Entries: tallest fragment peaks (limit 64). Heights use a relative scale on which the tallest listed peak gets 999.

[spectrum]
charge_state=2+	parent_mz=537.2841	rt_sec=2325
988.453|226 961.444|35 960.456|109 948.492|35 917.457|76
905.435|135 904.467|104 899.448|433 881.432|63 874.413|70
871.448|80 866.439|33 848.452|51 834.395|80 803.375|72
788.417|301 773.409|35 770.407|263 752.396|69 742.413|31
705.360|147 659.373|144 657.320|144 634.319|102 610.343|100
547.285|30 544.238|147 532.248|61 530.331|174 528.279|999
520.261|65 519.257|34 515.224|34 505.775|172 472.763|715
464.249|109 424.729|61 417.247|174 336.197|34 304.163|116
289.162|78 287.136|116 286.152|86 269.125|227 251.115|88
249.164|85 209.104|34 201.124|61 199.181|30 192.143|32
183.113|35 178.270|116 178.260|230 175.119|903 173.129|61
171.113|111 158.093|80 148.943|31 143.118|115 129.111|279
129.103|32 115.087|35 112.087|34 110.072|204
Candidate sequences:
1) EREEILER (prob. 0.99)
Elemental formula: C44H76N14O17 | Theoretical neutral mass: 1072.5513 Da | Precursor mass error: +2.2 ppm | Bonds covered: 7 of 7 | From protein: ATP-dependent DNA helicase RecG (recG, Q2K8F9) | Neutral mass: 1072.554 Da
Assignments:
| m/z | ion |
|---|---|
| 112.087 | imm. R-NH3 |
| 158.093 | y1-NH3 |
| 175.119 | y1 |
| 269.125 | b2-NH3 |
| 286.152 | b2 |
| 287.136 | y2-NH3 |
| 304.163 | y2 |
| 417.247 | y3 |
| 464.249 | y7-NH3++ |
| 472.763 | y7++ |
| 528.279 | parent-H2O++ |
| 530.331 | y4 |
| 544.238 | b4 |
| 657.320 | b5 |
| 659.373 | y5 |
| 742.413 | a6 |
| 752.396 | b6-H2O |
| 770.407 | b6 |
| 788.417 | y6 |
| 881.432 | b7-H2O |
| 899.448 | b7 |

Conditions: Organism: Rhizobium etli CFN 42. Conditions of this sample: strain: CFN42; material: free-living cells; setting: free-living culture; time: 6 h growth; medium: minimal medium with ammonium chloride and succinate. Protein digestion was performed with trypsin. Spectra were acquired by HCD fragmentation; the instrument was LTQ.